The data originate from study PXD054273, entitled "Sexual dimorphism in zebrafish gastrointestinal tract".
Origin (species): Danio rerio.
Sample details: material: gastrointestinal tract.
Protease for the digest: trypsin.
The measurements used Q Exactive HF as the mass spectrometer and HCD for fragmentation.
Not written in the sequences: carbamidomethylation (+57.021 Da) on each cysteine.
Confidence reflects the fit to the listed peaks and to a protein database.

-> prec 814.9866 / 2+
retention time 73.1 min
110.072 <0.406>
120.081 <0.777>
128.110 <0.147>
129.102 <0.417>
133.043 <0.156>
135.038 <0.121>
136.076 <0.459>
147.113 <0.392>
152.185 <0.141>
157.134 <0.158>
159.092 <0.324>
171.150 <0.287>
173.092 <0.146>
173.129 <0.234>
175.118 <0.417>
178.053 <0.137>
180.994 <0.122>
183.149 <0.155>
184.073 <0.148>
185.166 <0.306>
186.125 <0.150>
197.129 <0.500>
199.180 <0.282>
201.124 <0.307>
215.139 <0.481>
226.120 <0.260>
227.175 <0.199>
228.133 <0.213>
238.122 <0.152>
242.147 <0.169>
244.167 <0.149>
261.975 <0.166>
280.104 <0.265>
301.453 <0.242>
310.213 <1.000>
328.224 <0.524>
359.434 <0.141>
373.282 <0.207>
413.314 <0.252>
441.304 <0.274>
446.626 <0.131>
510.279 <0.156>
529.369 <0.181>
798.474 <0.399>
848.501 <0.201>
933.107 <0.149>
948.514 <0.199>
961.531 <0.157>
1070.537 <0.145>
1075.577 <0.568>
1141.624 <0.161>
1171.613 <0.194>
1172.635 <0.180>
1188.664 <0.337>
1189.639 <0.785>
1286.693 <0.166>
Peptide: LTLIINYGPDGVLIK [0.99]
Modified residues: none | Elemental formula: C77H129N17O21 | Intensity explained: 40% | Backbone bonds with an ion: 9 of 14 | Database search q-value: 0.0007 | Order not shown by the fragments: L1-T2, G8-D10, G11-V12
Fragment annotation: y(1)-H2O 129.102; Imm-Y 136.076; y(1) 147.113; b(2)-H2O 197.129; b(2) 215.139; b(3)-H2O 310.213; b(3) 328.224; y(3) 373.282; a(4) 413.314; b(4) 441.304; y(5) 529.369; y(8) 798.474; y(9) 961.531; y(10) 1075.577; y(11) 1188.664